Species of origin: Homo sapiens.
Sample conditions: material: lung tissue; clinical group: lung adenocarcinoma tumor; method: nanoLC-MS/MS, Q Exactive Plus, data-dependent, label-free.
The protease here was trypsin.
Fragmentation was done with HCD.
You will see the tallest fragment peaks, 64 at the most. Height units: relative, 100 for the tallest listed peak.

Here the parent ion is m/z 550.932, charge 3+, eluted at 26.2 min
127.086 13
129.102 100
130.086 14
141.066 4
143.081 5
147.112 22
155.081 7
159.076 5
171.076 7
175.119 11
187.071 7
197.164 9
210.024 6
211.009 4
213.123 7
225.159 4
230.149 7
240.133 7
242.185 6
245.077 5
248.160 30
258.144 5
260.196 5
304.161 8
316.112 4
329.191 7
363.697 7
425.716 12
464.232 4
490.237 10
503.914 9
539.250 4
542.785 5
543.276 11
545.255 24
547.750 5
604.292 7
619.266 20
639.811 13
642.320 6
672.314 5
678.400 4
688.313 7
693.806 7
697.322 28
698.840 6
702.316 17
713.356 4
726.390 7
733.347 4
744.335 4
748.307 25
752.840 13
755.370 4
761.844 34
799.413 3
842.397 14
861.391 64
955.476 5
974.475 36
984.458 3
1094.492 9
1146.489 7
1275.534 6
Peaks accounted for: y1 +K (147.112), y2 +T (248.160), y4 +SE (464.232), y7²⁺ +TRE (425.716), y8²⁺ +E (490.237), y9 +N(deam) (1094.492), y9²⁺ (547.750), y10²⁺ +L (604.292), y11²⁺ +A (639.811), y12²⁺ +D (697.322), y13²⁺ +E (761.844), b2 +KE (258.144), b6 (672.314), b12²⁺ (702.316), b13²⁺ +T (752.840), y1-H2O (129.102), y1-NH3 (130.086), y12-H2O²⁺ (688.313), b2-H2O (240.133), b12-NH3²⁺ (693.806), a2 (230.149), parent-NH3³⁺ (545.255), internal EDA (316.112)
Candidate peptides:
  KEDALN(deam)ETRESETK 99%
Theoretical neutral mass: 1649.7744 Da
Matched intensity: 50%
Protein: Clusterin (CLU, P10909)
Measured neutral mass: 1649.774 Da
Order not fixed by the main ion series: T8-E10, S11-E12